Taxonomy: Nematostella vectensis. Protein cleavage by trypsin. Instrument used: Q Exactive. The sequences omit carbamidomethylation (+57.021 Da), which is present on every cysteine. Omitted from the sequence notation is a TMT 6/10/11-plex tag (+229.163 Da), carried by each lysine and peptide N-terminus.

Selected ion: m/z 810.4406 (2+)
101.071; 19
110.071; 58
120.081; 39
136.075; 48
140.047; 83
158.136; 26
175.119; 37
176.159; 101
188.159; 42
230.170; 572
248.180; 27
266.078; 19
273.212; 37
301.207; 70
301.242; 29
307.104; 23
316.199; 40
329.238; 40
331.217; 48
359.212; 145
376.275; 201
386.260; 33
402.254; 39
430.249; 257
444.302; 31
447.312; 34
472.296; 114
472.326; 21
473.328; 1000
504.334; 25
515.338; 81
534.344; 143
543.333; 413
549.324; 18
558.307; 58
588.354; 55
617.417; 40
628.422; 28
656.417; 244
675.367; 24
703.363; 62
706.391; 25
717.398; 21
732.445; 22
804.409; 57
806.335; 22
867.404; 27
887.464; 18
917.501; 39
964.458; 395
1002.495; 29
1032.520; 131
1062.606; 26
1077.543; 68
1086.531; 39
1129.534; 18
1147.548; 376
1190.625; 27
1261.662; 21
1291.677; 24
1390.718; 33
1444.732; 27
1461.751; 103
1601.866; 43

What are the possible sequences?
ELACTLDDPK - 0.99

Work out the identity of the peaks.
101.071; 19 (none)
110.071; 58 (none)
120.081; 39 (none)
136.075; 48 (none)
140.047; 83 (none)
158.136; 26 (none)
175.119; 37 (none)
176.159; 101 (none)
188.159; 42 (none)
230.170; 572 (whole tag)
248.180; 27 (none)
266.078; 19 (none)
273.212; 37 (none)
301.207; 70 (none)
301.242; 29 (none)
307.104; 23 (none)
316.199; 40 (none)
329.238; 40 (none)
331.217; 48 (a1)
359.212; 145 (b1)
376.275; 201 (y1)
386.260; 33 (none)
402.254; 39 (none)
430.249; 257 (none)
444.302; 31 (a2)
447.312; 34 (none)
472.296; 114 (b2)
472.326; 21 (none)
473.328; 1000 (y2)
504.334; 25 (none)
515.338; 81 (a3)
534.344; 143 (none)
543.333; 413 (b3)
549.324; 18 (none)
558.307; 58 (none)
588.354; 55 (y3)
617.417; 40 (none)
628.422; 28 (none)
656.417; 244 (none)
675.367; 24 (a4)
703.363; 62 (b4)
706.391; 25 (none)
717.398; 21 (none)
732.445; 22 (none)
804.409; 57 (b5)
806.335; 22 (none)
867.404; 27 (none)
887.464; 18 (none)
917.501; 39 (b6)
964.458; 395 (none)
1002.495; 29 (none)
1032.520; 131 (b7)
1062.606; 26 (none)
1077.543; 68 (y7)
1086.531; 39 (none)
1129.534; 18 (b8-H2O)
1147.548; 376 (b8)
1190.625; 27 (none)
1261.662; 21 (y9)
1291.677; 24 (none)
1390.718; 33 (none)
1444.732; 27 (none)
1461.751; 103 (none)
1601.866; 43 (none)

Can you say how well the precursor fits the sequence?
The m/z calculates to 810.4394, so the error is +1.5 ppm.

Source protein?
MMS19 nucleotide excision repair protein (NEMVEDRAFT_v1g212030, A7SGP8), residues 874 to 883.

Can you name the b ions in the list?
b1, b2, b3, b4, b5, b6, b7 and b8.